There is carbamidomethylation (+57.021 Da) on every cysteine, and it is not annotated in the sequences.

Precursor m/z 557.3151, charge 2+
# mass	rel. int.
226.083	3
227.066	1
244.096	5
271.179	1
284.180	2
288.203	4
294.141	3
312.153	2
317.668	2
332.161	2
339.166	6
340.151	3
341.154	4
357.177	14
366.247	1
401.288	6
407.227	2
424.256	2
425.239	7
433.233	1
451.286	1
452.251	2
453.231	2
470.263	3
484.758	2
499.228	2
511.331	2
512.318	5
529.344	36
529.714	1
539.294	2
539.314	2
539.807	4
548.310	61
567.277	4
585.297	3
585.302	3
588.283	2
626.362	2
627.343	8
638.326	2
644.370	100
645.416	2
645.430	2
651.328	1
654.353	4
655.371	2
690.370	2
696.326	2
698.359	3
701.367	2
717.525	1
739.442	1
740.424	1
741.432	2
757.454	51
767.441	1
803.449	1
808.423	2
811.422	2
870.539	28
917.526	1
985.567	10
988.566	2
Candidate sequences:
* QDLIDQLLR, confident
Modifications: none; Chemical formula: C48H84N14O16; Mass error: -3.0 ppm; Share of listed intensity explained: 82%; Neutral mass: 1112.616 Da; Residues whose order the peaks leave open: L8-R9
Identified fragments: 226.083 (b2-H2O); 227.066 (b2-NH3); 244.096 (b2); 271.179 (y2-NH3); 288.203 (y2); 339.166 (b3-H2O); 340.151 (b3-NH3); 357.177 (b3); 401.288 (y3); 452.251 (b4-H2O); 453.231 (b4-NH3); 470.263 (b4); 512.318 (y4-NH3); 529.344 (y4); 548.310 (prec-H2O++); 567.277 (b5-H2O); 585.297 (b5); 626.362 (y5-H2O); 627.343 (y5-NH3); 644.370 (y5); 696.326 (b6-NH3); 739.442 (y6-H2O); 740.424 (y6-NH3); 757.454 (y6); 808.423 (b7-H2O); 870.539 (y7); 985.567 (y8)

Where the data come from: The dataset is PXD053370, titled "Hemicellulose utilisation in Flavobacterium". The sample was prepared from Flavobacterium sp. F52. Experimental condition: strain: DSM2064 (UW101); material: whole cells; medium: minimal A medium with xyloglucan. Enzymatic digestion was performed using trypsin. Measured on Orbitrap Fusion.